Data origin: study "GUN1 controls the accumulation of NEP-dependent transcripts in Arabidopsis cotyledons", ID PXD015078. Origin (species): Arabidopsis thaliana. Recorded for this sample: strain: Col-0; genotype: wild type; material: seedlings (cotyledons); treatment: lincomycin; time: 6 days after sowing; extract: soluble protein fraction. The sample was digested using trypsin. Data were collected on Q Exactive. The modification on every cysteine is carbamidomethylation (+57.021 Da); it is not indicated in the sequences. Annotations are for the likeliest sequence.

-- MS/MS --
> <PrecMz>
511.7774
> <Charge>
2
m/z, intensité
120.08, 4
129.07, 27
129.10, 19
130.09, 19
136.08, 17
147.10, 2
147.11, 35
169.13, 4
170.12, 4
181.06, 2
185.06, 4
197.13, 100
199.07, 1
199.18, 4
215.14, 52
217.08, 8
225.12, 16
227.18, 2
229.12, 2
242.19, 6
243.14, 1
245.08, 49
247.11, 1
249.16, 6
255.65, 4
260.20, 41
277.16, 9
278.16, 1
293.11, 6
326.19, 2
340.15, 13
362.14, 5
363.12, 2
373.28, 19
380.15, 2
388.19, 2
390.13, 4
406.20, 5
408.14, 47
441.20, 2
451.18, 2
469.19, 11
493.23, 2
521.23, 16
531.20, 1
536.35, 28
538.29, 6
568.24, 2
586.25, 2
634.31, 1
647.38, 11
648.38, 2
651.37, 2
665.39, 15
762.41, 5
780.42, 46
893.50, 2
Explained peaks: 147.11 is y1 +K | 260.20 is y2 +L | 373.28 is y3 +L | 536.35 is y4 +Y | 665.39 is y5 +E | 780.42 is y6 +D | 893.50 is y7 +I | 243.14 is b2 +EI | 129.10 is y1-H2O | 130.09 is y1-NH3 | 242.19 is y2-H2O | 647.38 is y5-H2O | 762.41 is y6-H2O | 225.12 is b2-H2O | 340.15 is b3-H2O | 469.19 is b4-H2O | 215.14 is a2 | 199.18 is internal LL-CO | 217.08 is internal DE-CO | 227.18 is internal LL | 229.12 is internal ID | 245.08 is internal DE | 249.16 is internal YL-CO | 277.16 is internal YL | 293.11 is internal EY | 388.19 is internal EYL-H2O | 390.13 is internal DEY-H2O | 406.20 is internal EYL | 408.14 is internal DEY | 521.23 is internal IDEY | 136.08 is imm(Y)
Candidate: EIDEYLLK 0.99
PTMs: none
Formula: C47H75N9O16
Cleavages seen: 7 of 7
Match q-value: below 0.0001
Stretches of unproven order: none